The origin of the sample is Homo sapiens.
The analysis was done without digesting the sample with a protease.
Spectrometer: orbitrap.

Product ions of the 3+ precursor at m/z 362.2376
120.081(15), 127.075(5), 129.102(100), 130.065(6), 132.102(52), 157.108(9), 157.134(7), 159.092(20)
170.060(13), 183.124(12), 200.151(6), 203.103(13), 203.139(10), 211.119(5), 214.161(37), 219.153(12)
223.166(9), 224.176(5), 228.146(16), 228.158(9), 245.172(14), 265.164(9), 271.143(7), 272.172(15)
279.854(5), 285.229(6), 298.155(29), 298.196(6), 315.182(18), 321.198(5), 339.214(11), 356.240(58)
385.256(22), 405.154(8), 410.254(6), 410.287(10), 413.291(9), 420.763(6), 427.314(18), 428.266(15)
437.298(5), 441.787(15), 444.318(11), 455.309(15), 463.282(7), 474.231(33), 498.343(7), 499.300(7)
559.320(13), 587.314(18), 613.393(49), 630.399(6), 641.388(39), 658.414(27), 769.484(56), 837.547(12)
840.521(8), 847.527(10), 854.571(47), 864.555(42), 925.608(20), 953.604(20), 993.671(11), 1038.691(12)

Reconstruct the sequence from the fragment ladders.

With m/z 362.2376 and charge 3+, the precursor has a neutral mass of 1083.691 Da.

y ions in order from the C-terminus, measured from water plus a proton (19.018):
y1 132.102: +113.084 = L/I
y2 203.139: +71.037 = A
y4 444.318: +241.179 = possibly K + L/I
y5 630.399: +186.081 = W
From the end of the y ladder to the whole peptide (MH+): 454.30 = residues not identified by this step

b ions, from the N-terminus, starting at a proton (1.007):
b2 228.146: +227.139 = possibly A + R, or L/I + N, or Q + V
b3 356.240: +128.094 = K
b4 455.309: +99.069 = V
b5 641.388: +186.079 = W
b6 769.484: +128.096 = K
b8 953.604: +184.120 = possibly A + L/I
Final b -> MH+ less water: 113.08 = L/I

From b 769.484, y 203.139 and the neutral mass: 113.08 = L/I

Result: [227.139]KVWKLAL, incomplete where a mass is shown. Each L may be isoleucine.

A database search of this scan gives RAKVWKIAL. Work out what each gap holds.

The gap of 227.139 is RA, calculated 227.138.
Total: 1083.692 Da calculated, 1083.691 Da from the precursor.

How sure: secure, 99%
Explained peaks: 132.102 (y1); 159.092 (immonium W); 200.151 (a2); 203.139 (y2); 211.119 (b2-NH3); 219.153 (b4-H2O++); 228.146 (b2); 228.158 (b4++); 321.198 (b5++); 339.214 (b3-NH3); 356.240 (b3); 427.314 (a4); 428.266 (internal WKI); 437.298 (b4-H2O); 441.787 (b7++); 444.318 (y4); 455.309 (b4); 499.300 (internal WKIA); 613.393 (a5); 630.399 (y5); 641.388 (b5); 769.484 (b6); 864.555 (b7-H2O); 925.608 (a8); 953.604 (b8)